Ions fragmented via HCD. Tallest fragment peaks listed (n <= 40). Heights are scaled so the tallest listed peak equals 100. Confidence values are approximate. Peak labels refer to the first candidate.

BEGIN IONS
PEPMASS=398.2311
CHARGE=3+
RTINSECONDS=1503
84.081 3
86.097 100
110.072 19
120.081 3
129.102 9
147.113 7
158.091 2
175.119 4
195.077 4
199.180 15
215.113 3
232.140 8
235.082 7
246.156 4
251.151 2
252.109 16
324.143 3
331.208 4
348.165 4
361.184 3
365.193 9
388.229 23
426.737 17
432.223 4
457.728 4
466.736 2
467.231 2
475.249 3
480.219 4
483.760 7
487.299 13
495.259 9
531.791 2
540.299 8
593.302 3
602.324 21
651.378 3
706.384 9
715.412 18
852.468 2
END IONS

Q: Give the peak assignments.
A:
175.119 y1
232.140 y2
331.208 y3
388.229 y4
487.299 y5
602.324 y6
715.412 y7
852.468 y8
426.737 y8++
483.760 y9++
540.299 y10++
706.384 b6
158.091 y1-NH3
215.113 y2-NH3
475.249 y9-NH3++
531.791 y10-NH3++
199.180 a2
251.151 HL internal
252.109 NH internal
365.193 LNH internal
480.219 NHLD internal
86.097 immonium L/I
110.072 immonium H

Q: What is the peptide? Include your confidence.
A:
1) LLNHLDVGVGR - very high, 99%

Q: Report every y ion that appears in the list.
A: y1, y2, y3, y4, y5, y6, y7, y8, y9 and y10.

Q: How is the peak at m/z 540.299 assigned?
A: The m/z 540.299 peak is y10++, meaning the last 10 residues (LNHLDVGVGR), charge 2+.